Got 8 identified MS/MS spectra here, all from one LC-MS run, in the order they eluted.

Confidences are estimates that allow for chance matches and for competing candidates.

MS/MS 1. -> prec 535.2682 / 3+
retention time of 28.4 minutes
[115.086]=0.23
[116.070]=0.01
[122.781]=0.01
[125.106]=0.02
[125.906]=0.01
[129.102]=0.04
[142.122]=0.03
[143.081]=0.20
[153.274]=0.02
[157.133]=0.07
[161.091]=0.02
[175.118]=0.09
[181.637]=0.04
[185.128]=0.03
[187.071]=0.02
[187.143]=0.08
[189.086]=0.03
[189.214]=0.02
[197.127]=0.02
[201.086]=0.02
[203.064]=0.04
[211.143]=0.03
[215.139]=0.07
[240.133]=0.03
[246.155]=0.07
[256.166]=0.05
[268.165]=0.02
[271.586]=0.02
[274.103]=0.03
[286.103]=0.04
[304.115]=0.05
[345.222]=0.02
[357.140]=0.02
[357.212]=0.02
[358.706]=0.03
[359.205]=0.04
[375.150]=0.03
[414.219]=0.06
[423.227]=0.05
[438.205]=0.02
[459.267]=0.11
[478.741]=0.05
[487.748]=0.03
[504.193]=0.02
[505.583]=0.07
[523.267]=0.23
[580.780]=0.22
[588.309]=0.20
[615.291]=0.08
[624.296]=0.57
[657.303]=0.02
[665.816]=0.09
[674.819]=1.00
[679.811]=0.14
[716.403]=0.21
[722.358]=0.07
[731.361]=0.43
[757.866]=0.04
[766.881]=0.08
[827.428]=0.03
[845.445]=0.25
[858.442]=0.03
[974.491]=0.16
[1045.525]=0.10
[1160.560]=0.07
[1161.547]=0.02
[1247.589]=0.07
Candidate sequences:
#1 AALTSDAEEKENVAR | secure, 99%
Theoretical neutral mass: 1602.7849 Da; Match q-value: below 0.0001
Ion assignments: 175.118 -> y1 | 246.155 -> y2 | 345.222 -> y3 | 459.267 -> y4 | 588.309 -> y5 | 716.403 -> y6 | 358.706 -> y6^2 | 845.445 -> y7 | 423.227 -> y7^2 | 974.491 -> y8 | 487.748 -> y8^2 | 1045.525 -> y9 | 523.267 -> y9^2 | 1160.560 -> y10 | 580.780 -> y10^2 | 1247.589 -> y11 | 624.296 -> y11^2 | 674.819 -> y12^2 | 731.361 -> y13^2 | 766.881 -> y14^2 | 143.081 -> b2 | 256.166 -> b3 | 357.212 -> b4 | 827.428 -> y7-H2O | 414.219 -> y7-H2O^2 | 478.741 -> y8-H2O^2 | 615.291 -> y11-H2O^2 | 665.816 -> y12-H2O^2 | 722.358 -> y13-H2O^2 | 115.086 -> a2 | 157.133 -> internal-AL-CO | 161.091 -> internal-TS-CO | 185.128 -> internal-AL | 187.071 -> internal-DA | 187.143 -> internal-LT-CO | 189.086 -> internal-TS | 197.127 -> internal-LT-H2O | 201.086 -> internal-AE | 203.064 -> internal-SD | 215.139 -> internal-LT | 274.103 -> internal-SDA | 286.103 -> internal-TSD-H2O | 304.115 -> internal-TSD | 375.150 -> internal-TSDA

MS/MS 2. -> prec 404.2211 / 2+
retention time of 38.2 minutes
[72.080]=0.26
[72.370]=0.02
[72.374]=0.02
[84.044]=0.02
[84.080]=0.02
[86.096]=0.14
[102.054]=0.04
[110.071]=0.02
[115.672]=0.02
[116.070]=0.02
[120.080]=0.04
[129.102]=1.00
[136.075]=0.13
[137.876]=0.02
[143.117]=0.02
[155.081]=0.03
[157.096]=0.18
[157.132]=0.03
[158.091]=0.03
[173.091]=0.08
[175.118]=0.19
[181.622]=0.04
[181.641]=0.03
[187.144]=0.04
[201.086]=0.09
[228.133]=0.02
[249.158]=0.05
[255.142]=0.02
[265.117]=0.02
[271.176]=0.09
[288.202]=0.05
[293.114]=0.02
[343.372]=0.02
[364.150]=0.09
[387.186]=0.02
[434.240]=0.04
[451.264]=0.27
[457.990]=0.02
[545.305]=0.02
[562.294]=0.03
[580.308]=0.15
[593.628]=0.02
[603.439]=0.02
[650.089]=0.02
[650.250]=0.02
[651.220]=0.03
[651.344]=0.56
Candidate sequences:
#1 GVAEYIR | secure, 98%
Theoretical neutral mass: 806.4287 Da; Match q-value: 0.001
Ion assignments: 175.118 -> y1 | 288.202 -> y2 | 451.264 -> y3 | 580.308 -> y4 | 651.344 -> y5 | 157.096 -> b2 | 228.133 -> b3 | 158.091 -> y1-NH3 | 271.176 -> y2-NH3 | 434.240 -> y3-NH3 | 562.294 -> y4-H2O | 129.102 -> a2 | 173.091 -> internal-AE-CO | 201.086 -> internal-AE | 265.117 -> internal-EY-CO | 293.114 -> internal-EY | 364.150 -> internal-AEY | 72.080 -> imm(V) | 84.044 -> imm(E-H2O) | 86.096 -> imm(L/I) | 102.054 -> imm(E) | 136.075 -> imm(Y)

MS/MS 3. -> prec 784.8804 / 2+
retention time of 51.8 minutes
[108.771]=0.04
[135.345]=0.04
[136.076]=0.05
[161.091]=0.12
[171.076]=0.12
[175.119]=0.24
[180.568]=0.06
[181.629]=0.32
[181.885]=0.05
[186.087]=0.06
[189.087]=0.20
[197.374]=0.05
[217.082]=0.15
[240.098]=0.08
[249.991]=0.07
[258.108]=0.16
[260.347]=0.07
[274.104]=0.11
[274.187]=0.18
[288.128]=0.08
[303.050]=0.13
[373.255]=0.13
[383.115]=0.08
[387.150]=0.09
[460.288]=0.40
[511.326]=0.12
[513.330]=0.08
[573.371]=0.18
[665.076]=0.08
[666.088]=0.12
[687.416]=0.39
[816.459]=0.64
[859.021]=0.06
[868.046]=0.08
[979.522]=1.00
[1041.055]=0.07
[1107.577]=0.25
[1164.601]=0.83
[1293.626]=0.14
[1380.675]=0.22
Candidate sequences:
#1 TSSEGQYENISVVR | secure, 99%
Theoretical neutral mass: 1567.7478 Da; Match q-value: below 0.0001
Ion assignments: 175.119 -> y1 | 274.187 -> y2 | 373.255 -> y3 | 460.288 -> y4 | 573.371 -> y5 | 687.416 -> y6 | 816.459 -> y7 | 979.522 -> y8 | 1107.577 -> y9 | 1164.601 -> y10 | 1380.675 -> y12 | 189.087 -> b2 | 171.076 -> b2-H2O | 258.108 -> b3-H2O | 387.150 -> b4-H2O | 161.091 -> a2 | 186.087 -> internal-GQ | 217.082 -> internal-SE | 274.104 -> internal-SEG | 136.076 -> imm(Y)

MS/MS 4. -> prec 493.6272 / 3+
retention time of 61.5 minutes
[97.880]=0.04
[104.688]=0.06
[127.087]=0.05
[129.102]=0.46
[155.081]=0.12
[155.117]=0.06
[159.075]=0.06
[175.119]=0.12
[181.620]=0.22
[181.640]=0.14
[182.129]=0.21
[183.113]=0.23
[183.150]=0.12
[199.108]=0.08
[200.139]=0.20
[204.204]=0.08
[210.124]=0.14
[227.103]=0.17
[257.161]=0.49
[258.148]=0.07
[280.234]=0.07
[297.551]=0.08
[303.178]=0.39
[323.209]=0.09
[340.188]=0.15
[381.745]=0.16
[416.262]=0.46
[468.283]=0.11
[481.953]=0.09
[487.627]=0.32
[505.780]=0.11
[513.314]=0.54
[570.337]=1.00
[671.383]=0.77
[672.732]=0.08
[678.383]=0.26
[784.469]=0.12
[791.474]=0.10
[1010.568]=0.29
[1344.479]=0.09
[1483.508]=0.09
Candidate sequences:
#1 QVIKPELTGPLGAR | secure, 99%
Theoretical neutral mass: 1477.8617 Da; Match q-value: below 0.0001
Ion assignments: 175.119 -> y1 | 303.178 -> y3 | 416.262 -> y4 | 513.314 -> y5 | 257.161 -> y5^2 | 570.337 -> y6 | 671.383 -> y7 | 784.469 -> y8 | 1010.568 -> y10 | 210.124 -> b2-H2O | 323.209 -> b3-H2O | 678.383 -> b6-NH3 | 791.474 -> b7-NH3 | 200.139 -> a2 | 487.627 -> precursor-H2O^3 | 127.087 -> internal-GP-CO | 155.081 -> internal-GP | 159.075 -> internal-TG | 199.108 -> internal-PE-CO | 227.103 -> internal-PE | 340.188 -> internal-PEL | 468.283 -> internal-IKPE

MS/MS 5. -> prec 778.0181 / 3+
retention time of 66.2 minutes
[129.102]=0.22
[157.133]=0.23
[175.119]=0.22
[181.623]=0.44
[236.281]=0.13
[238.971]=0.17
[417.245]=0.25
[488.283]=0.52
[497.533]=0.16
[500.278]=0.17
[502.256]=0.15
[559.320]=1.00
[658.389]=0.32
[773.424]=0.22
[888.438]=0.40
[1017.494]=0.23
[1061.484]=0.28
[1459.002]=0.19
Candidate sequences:
#1 AIKEELGDNDDDEDDVAALER | probable, 90%
Theoretical neutral mass: 2331.0350 Da; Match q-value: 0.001
Ion assignments: 175.119 -> y1 | 417.245 -> y3 | 488.283 -> y4 | 559.320 -> y5 | 658.389 -> y6 | 888.438 -> y8 | 1017.494 -> y9 | 157.133 -> a2

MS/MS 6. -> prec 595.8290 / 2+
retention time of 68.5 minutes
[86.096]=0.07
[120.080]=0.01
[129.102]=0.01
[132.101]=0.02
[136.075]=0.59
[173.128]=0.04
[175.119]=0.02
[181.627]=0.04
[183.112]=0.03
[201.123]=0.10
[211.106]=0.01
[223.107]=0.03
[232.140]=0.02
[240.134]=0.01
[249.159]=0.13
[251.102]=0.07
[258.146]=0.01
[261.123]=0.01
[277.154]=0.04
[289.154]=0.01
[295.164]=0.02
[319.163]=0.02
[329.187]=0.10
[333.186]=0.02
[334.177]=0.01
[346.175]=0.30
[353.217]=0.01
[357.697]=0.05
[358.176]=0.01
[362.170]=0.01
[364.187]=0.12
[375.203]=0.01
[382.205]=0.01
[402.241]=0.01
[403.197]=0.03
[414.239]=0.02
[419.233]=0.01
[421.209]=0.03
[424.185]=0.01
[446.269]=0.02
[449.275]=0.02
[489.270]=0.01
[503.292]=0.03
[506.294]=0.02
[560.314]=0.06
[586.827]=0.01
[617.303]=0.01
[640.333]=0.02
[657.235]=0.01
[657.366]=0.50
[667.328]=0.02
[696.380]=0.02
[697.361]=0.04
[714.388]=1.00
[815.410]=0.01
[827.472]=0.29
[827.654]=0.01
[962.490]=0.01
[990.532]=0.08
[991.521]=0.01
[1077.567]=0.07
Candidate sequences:
#1 LSYLGPGGLTGR | secure, 99%
Theoretical neutral mass: 1189.6455 Da; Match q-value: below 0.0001
Ion assignments: 175.119 -> y1 | 232.140 -> y2 | 333.186 -> y3 | 446.269 -> y4 | 503.292 -> y5 | 560.314 -> y6 | 657.366 -> y7 | 329.187 -> y7^2 | 714.388 -> y8 | 357.697 -> y8^2 | 827.472 -> y9 | 414.239 -> y9^2 | 990.532 -> y10 | 1077.567 -> y11 | 201.123 -> b2 | 364.187 -> b3 | 696.380 -> y8-H2O | 697.361 -> y8-NH3 | 183.112 -> b2-H2O | 346.175 -> b3-H2O | 173.128 -> a2 | 586.827 -> precursor-H2O^2 | 223.107 -> internal-SY-CO | 249.159 -> internal-YL-CO | 251.102 -> internal-SY | 277.154 -> internal-YL | 334.177 -> internal-YLG | 421.209 -> internal-SYLG | 86.096 -> imm(L/I) | 136.075 -> imm(Y)

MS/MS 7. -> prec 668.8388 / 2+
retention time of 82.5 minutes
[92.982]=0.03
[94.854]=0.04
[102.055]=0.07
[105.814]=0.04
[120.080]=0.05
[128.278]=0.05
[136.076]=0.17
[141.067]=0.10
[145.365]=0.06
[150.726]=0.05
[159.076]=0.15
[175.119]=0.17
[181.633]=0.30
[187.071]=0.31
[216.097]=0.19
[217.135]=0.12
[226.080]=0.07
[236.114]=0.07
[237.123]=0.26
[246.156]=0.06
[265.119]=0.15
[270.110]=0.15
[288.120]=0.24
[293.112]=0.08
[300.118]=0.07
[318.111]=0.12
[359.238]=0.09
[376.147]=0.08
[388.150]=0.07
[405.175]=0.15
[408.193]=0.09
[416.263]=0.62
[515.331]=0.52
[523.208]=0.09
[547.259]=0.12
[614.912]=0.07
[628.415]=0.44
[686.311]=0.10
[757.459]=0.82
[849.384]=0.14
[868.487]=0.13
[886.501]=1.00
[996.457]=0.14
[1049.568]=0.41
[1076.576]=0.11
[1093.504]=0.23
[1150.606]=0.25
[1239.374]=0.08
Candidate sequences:
#1 GETYEEIVGLAR | secure, 99%
Theoretical neutral mass: 1335.6670 Da; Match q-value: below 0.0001
Ion assignments: 175.119 -> y1 | 246.156 -> y2 | 359.238 -> y3 | 416.263 -> y4 | 515.331 -> y5 | 628.415 -> y6 | 757.459 -> y7 | 886.501 -> y8 | 1049.568 -> y9 | 1150.606 -> y10 | 187.071 -> b2 | 288.120 -> b3 | 868.487 -> y8-H2O | 270.110 -> b3-H2O | 159.076 -> a2 | 237.123 -> internal-TY-CO | 265.119 -> internal-TY | 293.112 -> internal-YE | 523.208 -> internal-ETYE | 102.055 -> imm(E) | 136.076 -> imm(Y)

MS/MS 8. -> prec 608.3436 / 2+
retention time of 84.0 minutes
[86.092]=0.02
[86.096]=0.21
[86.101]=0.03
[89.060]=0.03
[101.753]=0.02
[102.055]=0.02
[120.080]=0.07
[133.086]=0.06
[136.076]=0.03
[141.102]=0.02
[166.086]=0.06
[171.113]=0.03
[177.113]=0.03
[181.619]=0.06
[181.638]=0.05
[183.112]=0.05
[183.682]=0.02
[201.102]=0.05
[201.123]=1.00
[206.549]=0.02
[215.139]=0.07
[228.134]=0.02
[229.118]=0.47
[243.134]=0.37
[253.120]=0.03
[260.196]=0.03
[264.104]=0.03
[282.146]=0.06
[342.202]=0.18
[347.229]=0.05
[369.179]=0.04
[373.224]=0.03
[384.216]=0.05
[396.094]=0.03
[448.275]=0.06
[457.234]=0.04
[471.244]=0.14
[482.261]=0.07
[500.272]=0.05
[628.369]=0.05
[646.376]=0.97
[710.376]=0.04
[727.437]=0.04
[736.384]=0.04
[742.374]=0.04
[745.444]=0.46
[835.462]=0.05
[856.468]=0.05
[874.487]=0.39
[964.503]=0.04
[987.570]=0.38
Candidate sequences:
#1 DILEVPTTSLK | secure, 99%
Theoretical neutral mass: 1214.6758 Da; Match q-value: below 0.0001
Ion assignments: 260.196 -> y2 | 347.229 -> y3 | 448.275 -> y4 | 646.376 -> y6 | 745.444 -> y7 | 373.224 -> y7^2 | 874.487 -> y8 | 987.570 -> y9 | 229.118 -> b2 | 342.202 -> b3 | 471.244 -> b4 | 628.369 -> y6-H2O | 727.437 -> y7-H2O | 856.468 -> y8-H2O | 201.123 -> a2 | 215.139 -> internal-LE-CO | 243.134 -> internal-LE | 500.272 -> internal-PTTSL | 86.096 -> imm(L/I) | 102.055 -> imm(E)

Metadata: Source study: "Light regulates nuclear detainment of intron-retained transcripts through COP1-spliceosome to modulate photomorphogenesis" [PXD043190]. The sample comes from Arabidopsis thaliana. Experimental condition: genotype: DCS1 overexpression (YFP tag); treatment: immunoprecipitation bait DCS1 (YFP tag). Proteolysis was carried out with trypsin. The peptide ions were fragmented by HCD; the mass spectrometer was Orbitrap Fusion.